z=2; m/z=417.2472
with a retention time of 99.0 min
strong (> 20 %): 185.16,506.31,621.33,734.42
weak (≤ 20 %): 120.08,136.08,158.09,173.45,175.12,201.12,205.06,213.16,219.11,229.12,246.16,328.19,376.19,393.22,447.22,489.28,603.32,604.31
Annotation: 175.12 [y1 +R], 246.16 [y2 +A], 393.22 [y3 +F], 506.31 [y4 +L], 621.33 [y5 +D], 734.42 [y6 +L], 213.16 [b2 +VL], 328.19 [b3 +D], 158.09 [y1-NH3], 376.19 [y3-NH3], 489.28 [y4-NH3], 603.32 [y5-H2O], 604.31 [y5-NH3], 185.16 [a2], 201.12 [int LD-CO], 219.11 [int FA], 229.12 [int LD], 447.22 [int DLFA], 120.08 [imm. F]
Peptide candidates: {"VLDLFAR": 0.99}
Modified residues: none
Chemical formula: C39H64N10O10
Monoisotopic mass: 832.4807 Da
Intensity explained: 98%
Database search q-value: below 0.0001

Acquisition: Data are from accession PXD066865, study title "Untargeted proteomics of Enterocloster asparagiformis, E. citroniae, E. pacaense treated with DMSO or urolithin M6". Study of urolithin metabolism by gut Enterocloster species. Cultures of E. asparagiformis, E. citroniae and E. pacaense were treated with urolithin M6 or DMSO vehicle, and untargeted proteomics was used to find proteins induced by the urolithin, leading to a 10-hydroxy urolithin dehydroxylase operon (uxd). Sample conditions: material: cell lysate; treatment: vehicle (DMSO); time: 4 h. Digestion protease: trypsin. Data were collected on Orbitrap Fusion.